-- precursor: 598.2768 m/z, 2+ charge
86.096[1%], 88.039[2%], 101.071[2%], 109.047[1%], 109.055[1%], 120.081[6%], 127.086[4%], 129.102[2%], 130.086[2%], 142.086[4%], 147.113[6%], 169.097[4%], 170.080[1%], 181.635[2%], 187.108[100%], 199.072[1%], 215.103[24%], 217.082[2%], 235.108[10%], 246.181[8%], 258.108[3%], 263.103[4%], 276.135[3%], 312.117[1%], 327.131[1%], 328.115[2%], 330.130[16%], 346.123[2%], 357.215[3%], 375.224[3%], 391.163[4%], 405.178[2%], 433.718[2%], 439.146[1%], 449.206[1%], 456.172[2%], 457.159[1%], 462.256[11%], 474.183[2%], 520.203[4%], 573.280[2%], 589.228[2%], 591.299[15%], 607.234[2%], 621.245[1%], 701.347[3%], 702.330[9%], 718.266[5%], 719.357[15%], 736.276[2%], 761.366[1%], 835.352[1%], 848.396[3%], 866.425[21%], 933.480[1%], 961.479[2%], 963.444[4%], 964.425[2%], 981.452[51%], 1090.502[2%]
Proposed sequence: DVDFQESEVK
ID confidence: 99%
Not ruled out: none found
Theoretical neutral mass: 1194.5404 Da
Share of listed intensity explained: 88%
Neutral mass: 1194.539 Da
Residues whose order the peaks leave open: D1-V2
Identified fragments: 88.039: a_1, 101.071: Q immonium, 120.081: F immonium, 129.102: y_1-H2O, 130.086: y_1-NH3, 147.113: y_1, 187.108: a_2, 199.072: internal ES-H2O, 215.103: b_2, 217.082: internal ES, 235.108: internal DF-CO, 246.181: y_2, 258.108: internal QE, 263.103: internal DF, 276.135: internal FQ, 312.117: b_3-H2O, 328.115: internal ESE-H2O, 330.130: b_3, 346.123: internal ESE, 357.215: y_3-H2O, 375.224: y_3, 391.163: internal DFQ, 405.178: internal FQE, 433.718: y_7^2+, 462.256: y_4, 474.183: internal QESE, 520.203: internal DFQE, 591.299: y_5, 701.347: y_6-H2O, 702.330: y_6-NH3, 719.357: y_6, 866.425: y_7, 963.444: y_8-H2O, 964.425: y_8-NH3, 981.452: y_8

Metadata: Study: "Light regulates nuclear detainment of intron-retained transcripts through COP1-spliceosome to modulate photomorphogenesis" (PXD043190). The sample under study is from Arabidopsis thaliana. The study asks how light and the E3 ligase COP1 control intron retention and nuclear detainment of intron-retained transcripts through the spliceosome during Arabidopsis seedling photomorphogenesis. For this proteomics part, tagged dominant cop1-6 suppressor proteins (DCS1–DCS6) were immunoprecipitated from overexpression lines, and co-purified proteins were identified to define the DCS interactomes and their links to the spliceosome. Experimental condition: genotype: DCS1 overexpression (YFP tag); treatment: immunoprecipitation bait DCS1 (YFP tag). Digestion protease: trypsin. The measurements used Orbitrap Fusion as the mass spectrometer and HCD for fragmentation.